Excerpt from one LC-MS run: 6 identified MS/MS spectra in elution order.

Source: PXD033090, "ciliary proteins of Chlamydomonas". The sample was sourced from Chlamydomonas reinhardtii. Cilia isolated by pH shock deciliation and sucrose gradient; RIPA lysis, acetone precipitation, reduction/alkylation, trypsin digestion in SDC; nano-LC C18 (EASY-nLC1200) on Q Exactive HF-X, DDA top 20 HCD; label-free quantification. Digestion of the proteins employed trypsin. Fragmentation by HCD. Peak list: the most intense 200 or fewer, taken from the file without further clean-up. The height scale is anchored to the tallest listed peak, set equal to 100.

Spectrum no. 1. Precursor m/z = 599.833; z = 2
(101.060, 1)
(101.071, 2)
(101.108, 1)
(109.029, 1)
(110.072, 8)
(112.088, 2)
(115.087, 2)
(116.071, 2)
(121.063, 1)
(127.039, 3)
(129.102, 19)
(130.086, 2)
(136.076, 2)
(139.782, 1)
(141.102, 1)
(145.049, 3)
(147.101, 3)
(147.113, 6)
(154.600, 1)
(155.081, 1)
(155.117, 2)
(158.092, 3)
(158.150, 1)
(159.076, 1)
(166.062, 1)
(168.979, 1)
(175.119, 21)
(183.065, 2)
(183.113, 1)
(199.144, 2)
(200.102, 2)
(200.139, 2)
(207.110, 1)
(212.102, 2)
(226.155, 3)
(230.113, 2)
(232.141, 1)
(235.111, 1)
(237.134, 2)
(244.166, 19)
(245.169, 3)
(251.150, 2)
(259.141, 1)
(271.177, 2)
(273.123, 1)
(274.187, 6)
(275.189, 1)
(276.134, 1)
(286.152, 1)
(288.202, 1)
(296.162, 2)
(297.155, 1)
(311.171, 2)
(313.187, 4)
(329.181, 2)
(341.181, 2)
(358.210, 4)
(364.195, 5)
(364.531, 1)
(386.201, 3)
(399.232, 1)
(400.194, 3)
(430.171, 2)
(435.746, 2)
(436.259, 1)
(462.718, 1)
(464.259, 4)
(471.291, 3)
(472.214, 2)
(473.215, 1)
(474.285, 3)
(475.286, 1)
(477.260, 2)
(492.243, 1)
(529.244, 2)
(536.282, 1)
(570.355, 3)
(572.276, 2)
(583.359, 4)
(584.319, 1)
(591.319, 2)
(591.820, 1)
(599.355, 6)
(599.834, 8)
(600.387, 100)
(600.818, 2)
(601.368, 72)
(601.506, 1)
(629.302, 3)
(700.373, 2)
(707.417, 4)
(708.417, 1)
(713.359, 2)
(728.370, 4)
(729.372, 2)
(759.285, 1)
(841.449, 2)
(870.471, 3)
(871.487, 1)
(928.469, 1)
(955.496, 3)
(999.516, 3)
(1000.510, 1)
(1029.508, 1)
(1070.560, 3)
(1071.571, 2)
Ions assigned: 147.113 is y_1+ +K | 244.166 is y_2+ +P | 358.210 is y_3+ +N | 471.291 is y_4+ +I | 570.355 is y_5+ +V | 707.417 is y_6+ +H | 870.471 is y_7+ +Y | 435.746 is y_7++ | 999.516 is y_8+ +E | 1070.560 is y_9+ +A | 200.139 is b_2+ +KA | 329.181 is b_3+ +E | 492.243 is b_4+ +Y | 629.302 is b_5+ +H | 728.370 is b_6+ +V | 841.449 is b_7+ +I | 955.496 is b_8+ +N | 129.102 is y_1-H2O+ | 130.086 is y_1-NH3+ | 226.155 is y_2-H2O+ | 341.181 is y_3-NH3+ | 183.113 is b_2-NH3+ | 311.171 is b_3-H2O+ | 101.108 is a_1+ | 700.373 is a_6+ | 591.319 is parent-NH3++ | 599.834 is parent++ | 400.194 is int. YHV | 430.171 is int. EYH | 464.259 is int. HVIN | 110.072 is imm(H) | 136.076 is imm(Y) | 245.169 is y_2+ isotope | 591.820 is parent-NH3++ isotope | 708.417 is y_6+ isotope | 729.372 is b_6+ isotope | 1071.571 is y_9+ isotope
Plausible peptides:
1. KAEYHVINPK: 99%
Modified residues: none; Monoisotopic mass: 1197.6506 Da; Protein match: AAA+ ATPase domain-containing protein (CHLRE_02g107050v5, A0A2K3E2P7); Organism: Chlamydomonas reinhardtii

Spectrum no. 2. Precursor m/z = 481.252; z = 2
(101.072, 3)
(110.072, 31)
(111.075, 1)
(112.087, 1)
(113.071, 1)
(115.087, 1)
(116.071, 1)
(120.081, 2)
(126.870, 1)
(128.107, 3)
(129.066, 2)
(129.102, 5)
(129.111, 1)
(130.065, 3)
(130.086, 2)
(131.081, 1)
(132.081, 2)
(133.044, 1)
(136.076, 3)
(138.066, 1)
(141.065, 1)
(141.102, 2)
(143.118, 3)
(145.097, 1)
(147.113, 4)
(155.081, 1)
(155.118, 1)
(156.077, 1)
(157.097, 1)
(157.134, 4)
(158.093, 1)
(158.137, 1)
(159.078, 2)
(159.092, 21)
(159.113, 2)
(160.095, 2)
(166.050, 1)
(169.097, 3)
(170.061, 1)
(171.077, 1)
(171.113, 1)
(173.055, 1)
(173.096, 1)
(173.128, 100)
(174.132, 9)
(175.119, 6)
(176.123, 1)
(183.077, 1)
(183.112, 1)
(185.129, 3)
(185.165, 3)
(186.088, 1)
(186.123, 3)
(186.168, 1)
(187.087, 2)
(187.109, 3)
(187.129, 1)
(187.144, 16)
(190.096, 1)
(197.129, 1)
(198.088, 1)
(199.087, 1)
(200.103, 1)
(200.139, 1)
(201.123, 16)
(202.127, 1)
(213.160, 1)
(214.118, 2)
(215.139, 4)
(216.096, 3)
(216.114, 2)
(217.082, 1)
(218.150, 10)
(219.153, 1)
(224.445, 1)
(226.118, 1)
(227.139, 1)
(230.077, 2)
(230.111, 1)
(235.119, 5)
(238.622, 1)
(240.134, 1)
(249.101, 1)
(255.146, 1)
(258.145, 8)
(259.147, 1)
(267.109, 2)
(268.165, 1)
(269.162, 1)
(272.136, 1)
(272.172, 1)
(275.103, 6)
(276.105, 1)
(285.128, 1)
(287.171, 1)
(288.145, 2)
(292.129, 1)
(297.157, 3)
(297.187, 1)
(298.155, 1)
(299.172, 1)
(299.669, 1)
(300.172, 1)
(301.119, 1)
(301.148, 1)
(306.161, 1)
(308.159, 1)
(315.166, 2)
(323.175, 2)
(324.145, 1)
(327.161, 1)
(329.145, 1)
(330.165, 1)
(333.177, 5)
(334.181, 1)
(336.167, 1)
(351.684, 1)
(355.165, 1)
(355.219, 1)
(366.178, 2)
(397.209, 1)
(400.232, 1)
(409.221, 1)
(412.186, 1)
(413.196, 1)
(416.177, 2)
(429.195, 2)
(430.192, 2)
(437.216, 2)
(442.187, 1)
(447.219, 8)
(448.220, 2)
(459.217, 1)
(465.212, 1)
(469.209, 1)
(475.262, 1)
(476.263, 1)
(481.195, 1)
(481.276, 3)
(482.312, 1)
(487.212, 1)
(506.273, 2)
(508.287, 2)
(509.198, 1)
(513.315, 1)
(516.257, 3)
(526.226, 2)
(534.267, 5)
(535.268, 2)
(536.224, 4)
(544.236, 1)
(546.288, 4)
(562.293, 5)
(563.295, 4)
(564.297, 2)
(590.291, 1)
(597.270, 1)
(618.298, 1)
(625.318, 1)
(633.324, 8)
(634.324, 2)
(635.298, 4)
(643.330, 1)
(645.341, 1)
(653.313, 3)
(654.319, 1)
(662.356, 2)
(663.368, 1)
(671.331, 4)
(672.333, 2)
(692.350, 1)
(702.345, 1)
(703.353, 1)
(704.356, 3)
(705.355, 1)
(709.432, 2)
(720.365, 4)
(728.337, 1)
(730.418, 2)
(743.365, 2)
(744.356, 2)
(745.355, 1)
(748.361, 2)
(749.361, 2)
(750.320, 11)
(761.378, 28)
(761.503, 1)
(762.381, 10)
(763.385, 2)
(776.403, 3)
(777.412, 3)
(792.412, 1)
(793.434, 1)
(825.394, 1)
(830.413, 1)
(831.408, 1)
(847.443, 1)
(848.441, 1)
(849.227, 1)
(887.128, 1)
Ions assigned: 147.113 is y_1+ +K | 218.150 is y_2+ +A | 333.177 is y_3+ +D | 447.219 is y_4+ +N | 546.288 is y_5+ +V | 633.324 is y_6+ +S | 704.356 is y_7+ +A | 761.378 is y_8+ +G | 201.123 is b_2+ +SL | 258.145 is b_3+ +G | 744.356 is b_8+ | 129.102 is y_1-H2O+ | 130.086 is y_1-NH3+ | 200.139 is y_2-H2O+ | 315.166 is y_3-H2O+ | 430.192 is y_4-NH3+ | 308.159 is y_6-H2O++ | 743.365 is y_8-H2O+ | 183.112 is b_2-H2O+ | 240.134 is b_3-H2O+ | 173.128 is a_2+ | 101.072 is int. GA-CO | 129.066 is int. GA | 131.081 is int. AS-CO | 141.065 is int. AS-H2O | 143.118 is int. LG-CO | 159.078 is int. AS | 159.113 is int. SV-CO | 169.097 is int. SV-H2O | 171.113 is int. LG | 186.123 is int. VN-CO | 187.109 is int. SV | 198.088 is int. GAS-H2O | 214.118 is int. VN | 216.096 is int. GAS | 230.077 is int. ND | 301.148 is int. SVN | 329.145 is int. VND | 416.177 is int. SVND | 174.132 is a_2+ isotope | 202.127 is b_2+ isotope | 219.153 is y_2+ isotope | 259.147 is b_3+ isotope | 334.181 is y_3+ isotope | 448.220 is y_4+ isotope | 634.324 is y_6+ isotope | 705.355 is y_7+ isotope | 745.355 is b_8+ isotope | 762.381 is y_8+ isotope | 763.385 is y_8+ 2nd isotope
Plausible peptides:
1. SLGASVNDAK: 99%
Modified residues: none; Monoisotopic mass: 960.4876 Da

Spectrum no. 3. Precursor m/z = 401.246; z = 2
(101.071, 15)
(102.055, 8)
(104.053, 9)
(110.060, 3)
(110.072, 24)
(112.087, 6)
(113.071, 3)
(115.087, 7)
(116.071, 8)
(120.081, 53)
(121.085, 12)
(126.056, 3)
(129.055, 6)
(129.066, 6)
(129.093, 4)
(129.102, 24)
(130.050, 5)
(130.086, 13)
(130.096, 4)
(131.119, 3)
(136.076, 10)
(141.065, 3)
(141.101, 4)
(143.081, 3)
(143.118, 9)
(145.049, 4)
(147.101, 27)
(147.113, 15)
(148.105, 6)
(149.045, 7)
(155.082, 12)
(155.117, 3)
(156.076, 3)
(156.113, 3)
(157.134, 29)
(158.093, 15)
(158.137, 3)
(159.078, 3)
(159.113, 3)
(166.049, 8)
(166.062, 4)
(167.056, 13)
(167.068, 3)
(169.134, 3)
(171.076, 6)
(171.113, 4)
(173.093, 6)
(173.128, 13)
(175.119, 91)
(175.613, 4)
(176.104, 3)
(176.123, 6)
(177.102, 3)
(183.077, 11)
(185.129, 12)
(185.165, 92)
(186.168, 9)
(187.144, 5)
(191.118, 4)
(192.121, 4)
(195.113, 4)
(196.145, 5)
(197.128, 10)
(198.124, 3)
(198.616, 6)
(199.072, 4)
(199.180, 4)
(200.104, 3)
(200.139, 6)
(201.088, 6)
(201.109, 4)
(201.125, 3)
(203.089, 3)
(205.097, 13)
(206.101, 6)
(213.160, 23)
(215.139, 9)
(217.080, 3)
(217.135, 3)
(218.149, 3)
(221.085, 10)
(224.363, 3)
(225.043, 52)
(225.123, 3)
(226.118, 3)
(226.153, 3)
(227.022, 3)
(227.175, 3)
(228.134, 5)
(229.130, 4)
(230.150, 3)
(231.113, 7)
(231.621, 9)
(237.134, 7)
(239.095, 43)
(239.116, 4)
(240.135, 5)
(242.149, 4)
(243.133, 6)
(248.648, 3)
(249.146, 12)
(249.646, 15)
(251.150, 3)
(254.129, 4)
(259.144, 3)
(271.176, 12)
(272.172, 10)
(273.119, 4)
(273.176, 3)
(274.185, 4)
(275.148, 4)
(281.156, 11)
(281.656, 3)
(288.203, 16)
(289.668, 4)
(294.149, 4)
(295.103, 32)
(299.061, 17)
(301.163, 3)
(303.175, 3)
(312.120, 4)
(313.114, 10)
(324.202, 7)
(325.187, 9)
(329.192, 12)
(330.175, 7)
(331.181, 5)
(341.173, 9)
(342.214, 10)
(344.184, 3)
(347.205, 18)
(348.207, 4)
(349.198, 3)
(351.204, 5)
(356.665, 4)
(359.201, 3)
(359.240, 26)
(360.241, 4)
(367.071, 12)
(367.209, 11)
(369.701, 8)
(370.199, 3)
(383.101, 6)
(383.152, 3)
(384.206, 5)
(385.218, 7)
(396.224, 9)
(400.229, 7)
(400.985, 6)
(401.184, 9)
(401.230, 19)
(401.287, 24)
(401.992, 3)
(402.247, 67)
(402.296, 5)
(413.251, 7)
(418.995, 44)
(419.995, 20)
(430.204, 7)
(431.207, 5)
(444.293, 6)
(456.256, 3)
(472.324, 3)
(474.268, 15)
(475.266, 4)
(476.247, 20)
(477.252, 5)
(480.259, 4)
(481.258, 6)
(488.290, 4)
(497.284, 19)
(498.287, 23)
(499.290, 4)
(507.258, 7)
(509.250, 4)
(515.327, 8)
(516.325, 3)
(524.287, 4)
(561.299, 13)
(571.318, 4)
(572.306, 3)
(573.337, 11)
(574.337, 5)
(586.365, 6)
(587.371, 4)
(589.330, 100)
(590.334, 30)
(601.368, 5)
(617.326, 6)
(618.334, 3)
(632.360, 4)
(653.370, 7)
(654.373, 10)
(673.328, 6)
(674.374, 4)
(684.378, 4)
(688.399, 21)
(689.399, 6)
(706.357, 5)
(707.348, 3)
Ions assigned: 175.119 is y_1+ +R | 347.205 is y_3+ +TA | 476.247 is y_4+ +E | 589.330 is y_5+ +L | 688.399 is y_6+ +V | 213.160 is b_2+ +IV | 158.093 is y_1-NH3+ | 229.130 is y_2-NH3+ | 329.192 is y_3-H2O+ | 330.175 is y_3-NH3+ | 571.318 is y_5-H2O+ | 572.306 is y_5-NH3+ | 185.165 is a_2+ | 344.184 is int. LET | 102.055 is imm(E) | 112.087 is imm(R-NH3) | 176.123 is y_1+ isotope | 186.168 is a_2+ isotope | 348.207 is y_3+ isotope | 477.252 is y_4+ isotope | 590.334 is y_5+ isotope | 689.399 is y_6+ isotope
Plausible peptides:
1. IVLETAR: 95%
Modified residues: none; Monoisotopic mass: 800.4756 Da; Protein match: H(+)-transporting two-sector ATPase (CHLRE_10g461050v5, A8I164); Organism: Chlamydomonas reinhardtii

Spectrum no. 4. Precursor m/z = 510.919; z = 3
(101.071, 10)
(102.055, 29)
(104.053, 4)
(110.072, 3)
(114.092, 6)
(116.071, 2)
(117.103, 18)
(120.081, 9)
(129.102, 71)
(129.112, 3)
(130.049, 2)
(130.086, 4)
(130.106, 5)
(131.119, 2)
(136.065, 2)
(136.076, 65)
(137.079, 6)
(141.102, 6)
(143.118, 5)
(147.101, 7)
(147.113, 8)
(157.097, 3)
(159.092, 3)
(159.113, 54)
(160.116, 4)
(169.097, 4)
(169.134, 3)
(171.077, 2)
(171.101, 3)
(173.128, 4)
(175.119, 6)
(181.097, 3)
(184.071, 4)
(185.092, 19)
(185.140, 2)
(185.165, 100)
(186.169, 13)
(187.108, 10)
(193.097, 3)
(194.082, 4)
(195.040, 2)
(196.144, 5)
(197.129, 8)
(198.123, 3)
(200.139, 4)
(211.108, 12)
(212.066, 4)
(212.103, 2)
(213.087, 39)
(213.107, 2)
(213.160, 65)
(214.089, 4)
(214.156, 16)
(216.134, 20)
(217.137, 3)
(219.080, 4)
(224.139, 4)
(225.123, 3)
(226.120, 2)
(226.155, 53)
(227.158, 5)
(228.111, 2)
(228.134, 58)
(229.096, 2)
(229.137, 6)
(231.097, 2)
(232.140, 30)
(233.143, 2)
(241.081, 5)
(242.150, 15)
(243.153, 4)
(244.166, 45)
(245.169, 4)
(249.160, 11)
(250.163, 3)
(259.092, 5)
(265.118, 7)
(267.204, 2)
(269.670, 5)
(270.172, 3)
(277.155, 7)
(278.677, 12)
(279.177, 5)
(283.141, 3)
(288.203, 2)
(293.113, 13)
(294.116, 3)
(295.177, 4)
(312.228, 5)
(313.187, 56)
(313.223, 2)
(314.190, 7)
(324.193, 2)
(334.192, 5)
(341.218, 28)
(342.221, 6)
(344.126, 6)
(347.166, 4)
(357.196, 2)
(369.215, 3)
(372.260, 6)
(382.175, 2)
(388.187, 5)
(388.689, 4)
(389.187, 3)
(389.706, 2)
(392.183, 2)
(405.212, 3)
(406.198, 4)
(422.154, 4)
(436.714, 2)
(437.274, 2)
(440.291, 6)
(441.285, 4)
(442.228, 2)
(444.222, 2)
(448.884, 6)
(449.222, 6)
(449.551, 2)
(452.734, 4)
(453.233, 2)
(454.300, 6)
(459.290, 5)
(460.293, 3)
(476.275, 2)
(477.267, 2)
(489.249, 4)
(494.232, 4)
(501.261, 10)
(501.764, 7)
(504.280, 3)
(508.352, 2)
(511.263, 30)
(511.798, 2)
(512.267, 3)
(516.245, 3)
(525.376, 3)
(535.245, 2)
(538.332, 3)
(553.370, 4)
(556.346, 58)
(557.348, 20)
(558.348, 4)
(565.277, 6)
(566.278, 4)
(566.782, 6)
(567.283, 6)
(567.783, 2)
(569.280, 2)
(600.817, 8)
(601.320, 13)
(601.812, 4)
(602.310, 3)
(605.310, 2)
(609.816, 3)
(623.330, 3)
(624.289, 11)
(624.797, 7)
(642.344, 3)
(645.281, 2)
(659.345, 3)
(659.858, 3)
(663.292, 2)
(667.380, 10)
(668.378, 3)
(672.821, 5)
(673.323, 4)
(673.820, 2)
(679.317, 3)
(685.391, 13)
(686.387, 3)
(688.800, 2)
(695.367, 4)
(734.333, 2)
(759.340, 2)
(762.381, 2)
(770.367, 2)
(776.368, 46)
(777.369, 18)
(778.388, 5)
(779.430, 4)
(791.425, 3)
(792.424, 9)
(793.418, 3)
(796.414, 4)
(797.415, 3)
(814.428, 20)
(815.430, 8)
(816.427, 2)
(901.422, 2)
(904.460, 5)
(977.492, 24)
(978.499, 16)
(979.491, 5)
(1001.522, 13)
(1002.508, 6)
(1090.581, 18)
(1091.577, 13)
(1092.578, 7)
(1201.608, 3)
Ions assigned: 175.119 is y_1+ +R | 232.140 is y_2+ +G | 347.166 is y_3+ +D | 494.232 is y_4+ +F | 565.277 is y_5+ +A | 283.141 is y_5++ | 679.317 is y_6+ +N | 776.368 is y_7+ +P | 904.460 is y_8+ +K | 452.734 is y_8++ | 1001.522 is y_9+ +P | 501.261 is y_9++ | 566.782 is y_10++ +M | 624.289 is y_11++ +D | 672.821 is y_12++ +P | 448.884 is y_12+++ | 187.108 is b_2+ +SV | 759.340 is y_7-NH3+ | 444.222 is y_8-NH3++ | 169.097 is b_2-H2O+ | 159.113 is a_2+ | 104.053 is imm(M) | 120.081 is imm(F) | 129.112 is imm(R) | 160.116 is a_2+ isotope | 233.143 is y_2+ isotope | 449.222 is y_12+++ isotope | 453.233 is y_8++ isotope | 501.764 is y_9++ isotope | 566.278 is y_5+ isotope | 567.283 is y_10++ isotope | 567.783 is y_10++ 2nd isotope | 673.323 is y_12++ isotope | 673.820 is y_12++ 2nd isotope | 777.369 is y_7+ isotope
Plausible peptides:
1. SVPDMPKPNAFDGR: 99%
Modified residues: none; Monoisotopic mass: 1529.7297 Da; Protein match: Uncharacterized protein (CHLRE_14g612250v5, A0A2K3CXB9); Organism: Chlamydomonas reinhardtii
Further peaks fit a co-eluting peptide: VLVQLYEEPSKPK, charge 3, m/z 510.63; its peaks: 147.113 is y_1+ | 213.160 is b_2+ | 244.166 is y_2+ | 312.228 is b_3+ | 372.260 is y_3+ | 459.290 is y_4+ | 553.370 is b_5+ | 556.346 is y_5+ | 685.391 is y_6+ | 814.428 is y_7+ | 977.492 is y_8+ | 1090.581 is y_9+

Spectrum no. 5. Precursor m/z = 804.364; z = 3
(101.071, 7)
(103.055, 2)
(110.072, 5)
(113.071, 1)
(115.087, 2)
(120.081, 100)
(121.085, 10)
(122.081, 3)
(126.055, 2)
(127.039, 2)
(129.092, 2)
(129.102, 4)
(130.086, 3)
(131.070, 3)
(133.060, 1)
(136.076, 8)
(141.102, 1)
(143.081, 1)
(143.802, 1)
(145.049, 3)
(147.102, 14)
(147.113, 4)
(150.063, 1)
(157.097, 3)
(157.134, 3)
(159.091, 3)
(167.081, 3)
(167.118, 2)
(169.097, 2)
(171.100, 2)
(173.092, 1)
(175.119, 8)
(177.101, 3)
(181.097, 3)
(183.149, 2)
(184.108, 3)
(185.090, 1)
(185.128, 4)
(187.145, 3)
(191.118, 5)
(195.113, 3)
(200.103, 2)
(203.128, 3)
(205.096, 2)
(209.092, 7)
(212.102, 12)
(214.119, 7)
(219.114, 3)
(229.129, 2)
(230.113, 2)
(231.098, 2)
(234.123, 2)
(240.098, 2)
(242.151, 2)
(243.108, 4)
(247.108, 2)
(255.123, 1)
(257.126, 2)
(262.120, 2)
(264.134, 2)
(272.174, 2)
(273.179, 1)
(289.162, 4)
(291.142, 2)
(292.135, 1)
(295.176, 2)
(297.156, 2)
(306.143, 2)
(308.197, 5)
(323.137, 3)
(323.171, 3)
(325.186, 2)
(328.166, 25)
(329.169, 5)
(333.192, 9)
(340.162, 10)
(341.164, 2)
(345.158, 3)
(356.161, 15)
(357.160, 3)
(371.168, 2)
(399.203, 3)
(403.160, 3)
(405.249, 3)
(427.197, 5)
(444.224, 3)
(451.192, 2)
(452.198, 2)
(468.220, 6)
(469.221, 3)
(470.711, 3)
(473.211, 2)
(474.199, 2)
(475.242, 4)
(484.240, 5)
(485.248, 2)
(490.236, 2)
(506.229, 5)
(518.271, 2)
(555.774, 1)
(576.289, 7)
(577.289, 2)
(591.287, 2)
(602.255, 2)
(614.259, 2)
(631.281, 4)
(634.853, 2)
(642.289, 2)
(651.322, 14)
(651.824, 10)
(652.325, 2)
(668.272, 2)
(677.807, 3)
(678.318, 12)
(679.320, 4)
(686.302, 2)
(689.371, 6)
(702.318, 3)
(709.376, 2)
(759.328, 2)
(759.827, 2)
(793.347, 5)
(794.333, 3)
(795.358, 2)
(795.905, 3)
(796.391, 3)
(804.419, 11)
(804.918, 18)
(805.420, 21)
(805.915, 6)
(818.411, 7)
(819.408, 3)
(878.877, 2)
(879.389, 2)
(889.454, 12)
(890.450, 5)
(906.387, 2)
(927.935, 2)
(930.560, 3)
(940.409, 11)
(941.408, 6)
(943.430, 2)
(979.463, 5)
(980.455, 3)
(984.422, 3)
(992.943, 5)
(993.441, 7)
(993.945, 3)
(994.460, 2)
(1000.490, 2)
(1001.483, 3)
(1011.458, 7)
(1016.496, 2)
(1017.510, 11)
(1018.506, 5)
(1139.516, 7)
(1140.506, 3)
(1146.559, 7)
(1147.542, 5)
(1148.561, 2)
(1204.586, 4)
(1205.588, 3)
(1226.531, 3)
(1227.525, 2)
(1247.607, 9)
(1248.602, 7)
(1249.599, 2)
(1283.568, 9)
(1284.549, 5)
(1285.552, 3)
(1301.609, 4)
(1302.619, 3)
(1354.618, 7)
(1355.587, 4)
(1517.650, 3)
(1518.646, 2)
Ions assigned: 147.113 is y_1+ +K | 484.240 is y_4+ +SSY | 678.318 is y_6+ +GH | 793.347 is y_7+ +D | 940.409 is y_8+ +F | 470.711 is y_8++ | 1011.458 is y_9+ +A | 506.229 is y_9++ | 1139.516 is y_11+ +GA | 1226.531 is y_12+ +S | 1283.568 is y_13+ +G | 642.289 is y_13++ | 1354.618 is y_14+ +A | 677.807 is y_14++ | 1517.650 is y_15+ +Y | 759.328 is y_15++ | 992.943 is y_19++ | 209.092 is b_2+ +[Gln->pyro-Glu]-QP | 356.161 is b_3+ +F | 427.197 is b_4+ +A | 129.102 is y_1-H2O+ | 130.086 is y_1-NH3+ | 993.441 is y_9-H2O+ | 878.877 is y_17-NH3++ | 984.422 is y_19-NH3++ | 181.097 is a_2+ | 328.166 is a_3+ | 399.203 is a_4+ | 115.087 is int. AA-CO | 141.102 is int. AP-CO | 143.081 is int. AA | 169.097 is int. AP | 184.108 is int. PN-CO | 191.118 is int. FA-CO | 200.103 is int. GAA | 212.102 is int. PN | 219.114 is int. FA | 229.129 is int. QQ-CO | 243.108 is int. NQ | 257.126 is int. QQ | 340.162 is int. PNQ | 371.168 is int. NQQ | 468.220 is int. PNQQ | 631.281 is int. PNQQY | 702.318 is int. PNQQYA | 101.071 is imm(Q) | 110.072 is imm(H) | 120.081 is imm(F) | 136.076 is imm(Y) | 121.085 is imm(F) isotope | 329.169 is a_3+ isotope | 341.164 is int. PNQ isotope | 469.221 is int. PNQQ isotope | 679.320 is y_6+ isotope | 759.827 is y_15++ isotope | 941.408 is y_8+ isotope | 1227.525 is y_12+ isotope | 1518.646 is y_15+ isotope
Plausible peptides:
1. [Gln->pyro-Glu]-QPFAPNQQYAGSGAAFDGHSSYK: 99%
Modified residues: cyclisation to pyroglutamate on the N-terminus; Monoisotopic mass: 2410.0614 Da; Protein match: Uncharacterized protein (CHLRE_14g613550v5, A0A2K3CXE3); Organism: Chlamydomonas reinhardtii

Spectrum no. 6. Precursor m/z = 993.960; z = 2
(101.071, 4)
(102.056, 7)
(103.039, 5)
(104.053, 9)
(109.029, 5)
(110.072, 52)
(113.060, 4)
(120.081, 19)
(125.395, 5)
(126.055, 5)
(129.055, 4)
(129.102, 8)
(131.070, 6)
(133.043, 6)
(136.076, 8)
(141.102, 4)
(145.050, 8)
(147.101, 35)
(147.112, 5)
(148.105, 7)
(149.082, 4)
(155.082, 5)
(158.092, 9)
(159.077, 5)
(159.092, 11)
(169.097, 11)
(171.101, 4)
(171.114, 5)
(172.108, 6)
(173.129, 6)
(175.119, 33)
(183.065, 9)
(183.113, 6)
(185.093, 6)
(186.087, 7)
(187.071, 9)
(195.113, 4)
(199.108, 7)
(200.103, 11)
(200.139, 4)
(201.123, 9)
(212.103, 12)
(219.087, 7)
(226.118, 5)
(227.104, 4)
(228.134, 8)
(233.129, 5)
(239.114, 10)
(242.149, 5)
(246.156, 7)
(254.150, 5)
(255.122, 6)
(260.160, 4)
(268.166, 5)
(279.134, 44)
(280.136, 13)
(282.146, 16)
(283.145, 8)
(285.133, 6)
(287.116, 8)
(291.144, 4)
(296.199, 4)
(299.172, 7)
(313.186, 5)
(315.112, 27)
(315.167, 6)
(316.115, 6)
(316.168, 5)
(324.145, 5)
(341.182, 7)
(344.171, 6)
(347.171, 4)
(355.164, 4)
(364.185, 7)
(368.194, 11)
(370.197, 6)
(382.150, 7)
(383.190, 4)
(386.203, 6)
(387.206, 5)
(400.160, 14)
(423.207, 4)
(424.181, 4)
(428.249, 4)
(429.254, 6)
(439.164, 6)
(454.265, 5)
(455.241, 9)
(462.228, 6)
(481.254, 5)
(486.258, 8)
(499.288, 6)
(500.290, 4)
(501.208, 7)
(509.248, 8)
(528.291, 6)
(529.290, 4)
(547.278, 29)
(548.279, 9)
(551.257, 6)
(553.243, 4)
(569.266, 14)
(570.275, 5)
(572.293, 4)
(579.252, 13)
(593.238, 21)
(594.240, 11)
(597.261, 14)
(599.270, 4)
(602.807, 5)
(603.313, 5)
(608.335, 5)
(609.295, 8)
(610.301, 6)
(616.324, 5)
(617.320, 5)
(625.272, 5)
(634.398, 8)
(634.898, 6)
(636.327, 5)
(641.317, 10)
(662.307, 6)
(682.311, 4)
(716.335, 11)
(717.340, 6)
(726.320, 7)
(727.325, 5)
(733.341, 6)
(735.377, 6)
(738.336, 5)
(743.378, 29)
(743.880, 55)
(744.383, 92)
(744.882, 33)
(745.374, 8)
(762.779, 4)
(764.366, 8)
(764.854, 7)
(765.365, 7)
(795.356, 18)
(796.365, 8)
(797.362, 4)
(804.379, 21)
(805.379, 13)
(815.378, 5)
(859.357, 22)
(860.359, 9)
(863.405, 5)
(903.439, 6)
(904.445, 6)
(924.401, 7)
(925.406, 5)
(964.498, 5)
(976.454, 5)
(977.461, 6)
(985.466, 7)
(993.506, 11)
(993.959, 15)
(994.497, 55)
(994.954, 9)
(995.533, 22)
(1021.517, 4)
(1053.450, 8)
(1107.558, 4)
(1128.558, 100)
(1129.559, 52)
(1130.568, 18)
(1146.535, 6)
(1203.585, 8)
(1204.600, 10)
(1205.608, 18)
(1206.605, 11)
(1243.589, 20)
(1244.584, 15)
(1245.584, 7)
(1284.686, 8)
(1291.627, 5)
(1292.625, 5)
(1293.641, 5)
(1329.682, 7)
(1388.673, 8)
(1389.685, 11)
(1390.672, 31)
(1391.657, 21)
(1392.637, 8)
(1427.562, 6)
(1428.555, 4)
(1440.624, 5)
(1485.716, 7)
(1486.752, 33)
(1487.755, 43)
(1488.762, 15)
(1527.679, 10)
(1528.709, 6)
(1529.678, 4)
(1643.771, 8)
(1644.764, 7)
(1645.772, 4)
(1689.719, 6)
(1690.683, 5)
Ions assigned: 175.119 is y_1+ +R | 547.278 is y_3+ +WW | 662.307 is y_4+ +D | 733.341 is y_5+ +A | 804.379 is y_6+ +A | 903.439 is y_7+ +V | 1128.558 is y_9+ +PQ | 1243.589 is y_10+ +D | 1390.672 is y_11+ +F | 764.366 is y_12++ +H | 159.077 is b_2+ +GT | 597.261 is b_6+ | 859.357 is b_8+ +FD | 1440.624 is b_14+ | 158.092 is y_1-NH3+ | 344.171 is y_2-NH3+ | 212.103 is b_3-H2O+ | 579.252 is b_6-H2O+ | 726.320 is b_7-H2O+ | 569.266 is a_6+ | 993.959 is parent++ | 242.149 is int. VAA | 299.172 is int. QVA | 400.160 is int. HFD | 501.208 is int. THFD | 101.071 is imm(Q) | 102.056 is imm(E) | 110.072 is imm(H) | 120.081 is imm(F) | 159.092 is imm(W) | 548.279 is y_3+ isotope | 570.275 is a_6+ isotope | 727.325 is b_7-H2O+ isotope | 805.379 is y_6+ isotope | 860.359 is b_8+ isotope | 904.445 is y_7+ isotope | 1129.559 is y_9+ isotope | 1130.568 is y_9+ 2nd isotope | 1244.584 is y_10+ isotope | 1245.584 is y_10+ 2nd isotope
Plausible peptides:
1. GTAETHFDPQVAADWWR: 99%
Modified residues: none; Monoisotopic mass: 1985.9020 Da; Protein match: 1,3-beta-glucan synthase (CHLRE_13g574900v5, A0A2K3CZX6); Organism: Chlamydomonas reinhardtii